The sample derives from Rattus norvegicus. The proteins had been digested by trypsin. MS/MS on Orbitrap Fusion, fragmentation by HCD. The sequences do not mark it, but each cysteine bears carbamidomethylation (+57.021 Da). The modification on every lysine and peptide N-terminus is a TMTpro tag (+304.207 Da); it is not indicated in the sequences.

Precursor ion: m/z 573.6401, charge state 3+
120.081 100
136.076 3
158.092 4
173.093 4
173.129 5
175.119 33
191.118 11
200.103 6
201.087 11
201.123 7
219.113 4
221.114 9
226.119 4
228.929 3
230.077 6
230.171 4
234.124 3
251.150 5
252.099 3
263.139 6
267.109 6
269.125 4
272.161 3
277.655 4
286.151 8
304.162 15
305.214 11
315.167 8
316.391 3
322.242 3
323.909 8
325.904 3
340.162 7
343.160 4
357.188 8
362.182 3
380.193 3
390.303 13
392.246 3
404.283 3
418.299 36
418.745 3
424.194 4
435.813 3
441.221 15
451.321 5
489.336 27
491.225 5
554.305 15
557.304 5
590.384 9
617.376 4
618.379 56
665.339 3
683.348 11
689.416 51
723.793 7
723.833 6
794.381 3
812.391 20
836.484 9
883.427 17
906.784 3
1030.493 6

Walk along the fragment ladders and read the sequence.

The precursor at m/z 573.6401, charge 3+, has a neutral mass of 1717.898 Da.

The y ions, taken from the C-terminus, build up from water plus a proton (19.018):
y1 175.119: +156.101 = R
y2 304.162: +129.043 = E
y3 441.221: +137.059 = H
y4 554.305: +113.084 = L/I
y5 683.348: +129.043 = E
y6 812.391: +129.043 = E
y7 883.427: +71.036 = A
y8 1030.493: +147.066 = F
Delta (MH+ - last y): 688.41 = an unread stretch

Reading the b ions from the N-terminus, with a proton (1.007) as the start:
b1 418.299: +417.292 = L/I with the terminal +304.21
b2 489.336: +71.037 = A
b3 618.379: +129.043 = E
b4 689.416: +71.037 = A
b5 836.484: +147.068 = F

Calculated mass 1717.896 Da; matched peptide LAEAFAEELHER. The masses do not tell L from I, so that choice is not read from the ladders.

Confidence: secure
Peak annotations:
- F immonium, 120.081
- b3, 618.379
- b4, 689.416
- b1, 418.299
- y1, 175.119
- b2, 489.336
- y6, 812.391
- y7, 883.427
- y3, 441.221
- y2, 304.162
- y4, 554.305
- a1, 390.303
- internal AE, 201.087
- y5, 683.348
- intact tag, 305.214
- internal AF-CO, 191.118
- b5, 836.484
- y3²⁺, 221.114
- a3, 590.384
- y2-H2O, 286.151
- internal HE, 267.109
- y8, 1030.493
- internal LH, 251.150
- internal AE-CO, 173.093
- y3-NH3, 424.194
- y1-NH3, 158.092
- y4²⁺, 277.655
- internal AF, 219.113
- internal ELH, 380.193
- y6-H2O, 794.381
- y5-H2O, 665.339
- internal ELH-H2O, 362.182